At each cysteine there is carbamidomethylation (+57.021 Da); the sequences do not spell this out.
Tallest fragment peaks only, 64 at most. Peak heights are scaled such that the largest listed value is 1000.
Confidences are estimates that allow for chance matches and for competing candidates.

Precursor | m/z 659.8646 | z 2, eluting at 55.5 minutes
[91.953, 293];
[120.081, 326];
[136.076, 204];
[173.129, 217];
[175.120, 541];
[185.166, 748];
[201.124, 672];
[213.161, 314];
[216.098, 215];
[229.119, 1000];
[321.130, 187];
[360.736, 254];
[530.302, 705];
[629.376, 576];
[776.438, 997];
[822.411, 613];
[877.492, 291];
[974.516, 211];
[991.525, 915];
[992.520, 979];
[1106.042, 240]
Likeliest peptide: IDVNTFVNQIR, 0.99
Mods: none
Molecular formula: C58H95N17O18
Error: +8.0 ppm
Matched intensity: 71%
Cleavages seen: 7 of 10
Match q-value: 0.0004
Measured neutral mass: 1317.715 Da
Annotated peaks: b(2) 229.119, y(6) 776.438, y(8) isotope 992.520, y(8) 991.525, y(4) 530.302, a(2) 201.124, y(5) 629.376, y(1) 175.120, immonium F 120.081, y(7) 877.492, NT internal 216.098, y(8)-NH3 974.516

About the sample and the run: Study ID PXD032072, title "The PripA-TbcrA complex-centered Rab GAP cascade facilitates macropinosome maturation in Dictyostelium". The origin of the sample is Dictyostelium discoideum. Proteins were subjected to digestion with trypsin. Instrument used: Q Exactive. Fragmentation used: HCD.